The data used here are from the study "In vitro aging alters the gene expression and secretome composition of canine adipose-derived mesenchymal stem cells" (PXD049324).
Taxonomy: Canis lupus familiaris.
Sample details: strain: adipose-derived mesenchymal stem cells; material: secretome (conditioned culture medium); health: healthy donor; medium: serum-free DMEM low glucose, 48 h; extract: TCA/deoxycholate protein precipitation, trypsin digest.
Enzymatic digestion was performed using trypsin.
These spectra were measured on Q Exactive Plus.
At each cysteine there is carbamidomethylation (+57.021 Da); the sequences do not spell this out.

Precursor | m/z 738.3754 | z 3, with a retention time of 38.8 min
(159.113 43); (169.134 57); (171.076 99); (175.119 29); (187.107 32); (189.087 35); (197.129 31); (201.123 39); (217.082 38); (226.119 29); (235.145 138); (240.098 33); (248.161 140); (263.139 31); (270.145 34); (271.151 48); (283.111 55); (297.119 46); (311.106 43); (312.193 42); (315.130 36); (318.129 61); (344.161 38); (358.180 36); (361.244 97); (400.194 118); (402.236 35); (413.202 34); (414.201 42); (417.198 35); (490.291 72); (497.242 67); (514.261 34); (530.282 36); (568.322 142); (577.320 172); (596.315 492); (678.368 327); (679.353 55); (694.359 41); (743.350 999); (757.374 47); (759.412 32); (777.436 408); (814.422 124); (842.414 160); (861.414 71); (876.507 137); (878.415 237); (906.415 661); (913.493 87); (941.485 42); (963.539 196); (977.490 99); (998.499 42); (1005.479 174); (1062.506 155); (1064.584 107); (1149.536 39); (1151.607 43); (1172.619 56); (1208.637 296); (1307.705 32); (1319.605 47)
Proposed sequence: NREPVM[+15.9949]YVGSTSVVTSELTK, 99%
Mods: oxidation on M6 | Chemical formula: C94H157N25O34S | Share of listed intensity explained: 87% | Bond coverage: 17 of 19
Identified fragments: 159.11 -> int. SV-CO, 169.13 -> int. PV-CO, 171.08 -> int. ST-H2O, 187.11 -> int. SV, 189.09 -> int. ST, 197.13 -> int. PV, 201.12 -> int. VT, 217.08 -> int. SE, 235.15 -> int. YV-CO, 248.16 -> y2, 263.14 -> int. YV, 271.15 -> b2, 283.11 -> int. M[+15.9949]Y-CO, 311.11 -> int. M[+15.9949]Y, 318.13 -> int. TSE, 361.24 -> y3, 400.19 -> b3, 417.20 -> int. VTSE, 490.29 -> y4, 497.24 -> b4, 568.32 -> a5, 577.32 -> y5, 596.32 -> b5, 678.37 -> y6, 679.35 -> b6-CH4SO, 743.35 -> b6, 777.44 -> y7, 842.41 -> b7-CH4SO, 876.51 -> y8, 878.42 -> a7, 906.42 -> b7, 941.49 -> b8-CH4SO, 963.54 -> y9, 977.49 -> a8, 998.50 -> b9-CH4SO, 1005.48 -> b8, 1062.51 -> b9, 1064.58 -> y10, 1149.54 -> b10, 1151.61 -> y11, 1208.64 -> y12, 1307.71 -> y13, 1319.61 -> b12-H2O